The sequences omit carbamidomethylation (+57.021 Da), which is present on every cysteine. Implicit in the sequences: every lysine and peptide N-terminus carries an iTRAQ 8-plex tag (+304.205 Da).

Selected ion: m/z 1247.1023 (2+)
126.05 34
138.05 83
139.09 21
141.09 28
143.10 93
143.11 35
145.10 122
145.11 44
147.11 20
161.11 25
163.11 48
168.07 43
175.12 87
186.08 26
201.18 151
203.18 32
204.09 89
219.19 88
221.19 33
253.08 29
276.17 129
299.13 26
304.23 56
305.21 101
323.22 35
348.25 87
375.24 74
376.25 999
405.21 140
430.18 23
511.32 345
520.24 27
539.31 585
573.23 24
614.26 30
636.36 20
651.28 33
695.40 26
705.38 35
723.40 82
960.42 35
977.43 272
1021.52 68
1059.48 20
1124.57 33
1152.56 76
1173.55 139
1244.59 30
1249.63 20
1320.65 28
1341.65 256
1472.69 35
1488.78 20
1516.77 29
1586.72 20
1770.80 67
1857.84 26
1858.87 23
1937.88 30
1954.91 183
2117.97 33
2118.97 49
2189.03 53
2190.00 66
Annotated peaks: 175.12 -> y1 +R, 276.17 -> y2 +T, 405.21 -> y3 +E, 520.24 -> y4 +D, 651.28 -> y5 +M, 977.43 -> y8 +PTQ, 1173.55 -> y10 +PV, 1244.59 -> y11 +A, 1341.65 -> y12 +P, 1472.69 -> y13 +M, 1586.72 -> y14 +N, 1770.80 -> y16 +PS, 1857.84 -> y17 +S, 1954.91 -> y18 +P, 2117.97 -> y19 +Y, 1059.48 -> y19 2+, 376.25 -> b1 +A, 539.31 -> b2 +Y, 636.36 -> b3 +P, 723.40 -> b4 +S, 1021.52 -> b7 +PSN, 1152.56 -> b8 +M, 1249.63 -> b9 +P, 1320.65 -> b10 +A, 1516.77 -> b12 +PV, 960.42 -> y8-NH3, 1937.88 -> y18-NH3, 705.38 -> b4-H2O, 348.25 -> a1, 511.32 -> a2, 695.40 -> a4, 1124.57 -> a8, 1488.78 -> a12, 299.13 -> internal PSN, 573.23 -> internal PTQMD, 614.26 -> internal PSPSNM, 2118.97 -> y19 isotope
First choice: AYPSPSNMPAPVPTQMDETR
Estimated confidence: near certain, 99%
Lower-ranked matches: -
Modifications: only the fixed ones | Calculated mass: 2492.1982 Da | Precursor error: -3.3 ppm | Matched intensity: 74% | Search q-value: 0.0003 | From protein: Tyrosine--tRNA ligase (C7M84_002630, A0A3R7MJV2) | Protein's organism: Penaeus vannamei | Measured neutral mass: 2492.190 Da | Order taken from the database: P5-S6, P11-V12, P13-Q15

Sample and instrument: The sample is from Penaeus vannamei. Conditions of this sample: material: hepatopancreas; treatment: white spot syndrome virus infection; time: 12 h post infection. Proteins were cut into peptides with trypsin. The instrument used was Q Exactive HF.